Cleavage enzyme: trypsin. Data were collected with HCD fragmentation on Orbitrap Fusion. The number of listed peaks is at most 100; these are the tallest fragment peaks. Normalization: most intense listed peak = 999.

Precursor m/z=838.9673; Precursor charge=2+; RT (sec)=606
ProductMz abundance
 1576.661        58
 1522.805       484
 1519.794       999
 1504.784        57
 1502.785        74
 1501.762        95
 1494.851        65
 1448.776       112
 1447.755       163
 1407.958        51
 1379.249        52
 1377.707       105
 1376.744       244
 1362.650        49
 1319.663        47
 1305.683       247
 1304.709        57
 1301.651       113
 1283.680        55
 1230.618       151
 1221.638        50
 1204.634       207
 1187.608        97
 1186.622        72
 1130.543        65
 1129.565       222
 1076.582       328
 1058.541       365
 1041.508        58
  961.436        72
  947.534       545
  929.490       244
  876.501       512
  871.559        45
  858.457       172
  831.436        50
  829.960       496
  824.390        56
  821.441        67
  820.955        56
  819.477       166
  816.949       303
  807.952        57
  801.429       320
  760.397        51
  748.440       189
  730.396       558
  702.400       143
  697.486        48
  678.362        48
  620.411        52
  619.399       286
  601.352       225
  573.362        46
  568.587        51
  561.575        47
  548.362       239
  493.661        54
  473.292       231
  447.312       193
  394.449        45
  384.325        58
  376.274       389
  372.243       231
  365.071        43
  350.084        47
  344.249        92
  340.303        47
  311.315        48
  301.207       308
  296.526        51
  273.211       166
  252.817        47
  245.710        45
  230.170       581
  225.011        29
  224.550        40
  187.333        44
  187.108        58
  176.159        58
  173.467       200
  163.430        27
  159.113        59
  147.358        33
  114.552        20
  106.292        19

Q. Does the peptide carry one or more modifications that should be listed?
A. The answer is yes: a TMT 6/10/11-plex tag on the N-terminus and a TMT 6/10/11-plex tag on K13.

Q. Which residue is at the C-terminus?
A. The residue is lysine (K).

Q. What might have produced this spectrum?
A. (+229.16)-AATQEAGAEATAK(+229.16)
ID confidence: secure, 99%

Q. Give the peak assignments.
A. cleaved tag (230.17), a1 (273.21), b1 (301.21), a2 (344.25), b2 (372.24), y1 (376.27), y2 (447.31), b3 (473.29), y3 (548.36), b4 (601.35), y4 (619.40), a5 (702.40), b5 (730.40), y5 (748.44), b6 (801.43), y6 (819.48), p-H2O++ (829.96), b7 (858.46), y7 (876.50), b8 (929.49), y8 (947.53), b9-NH3 (1041.51), b9 (1058.54), y9 (1076.58), b10 (1129.57), y10-H2O (1186.62), y10-NH3 (1187.61), y10 (1204.63), b11 (1230.62), b12 (1301.65), y11 (1305.68), y12 (1376.74)

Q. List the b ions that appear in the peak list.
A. b1, b2, b3, b4, b5, b6, b7, b8, b9, b10, b11 and b12.

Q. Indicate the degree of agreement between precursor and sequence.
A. The calculated value is m/z 838.9646, and the resulting error is +3.2 ppm.

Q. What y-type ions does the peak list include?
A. y1, y2, y3, y4, y5, y6, y7, y8, y9, y10, y11 and y12.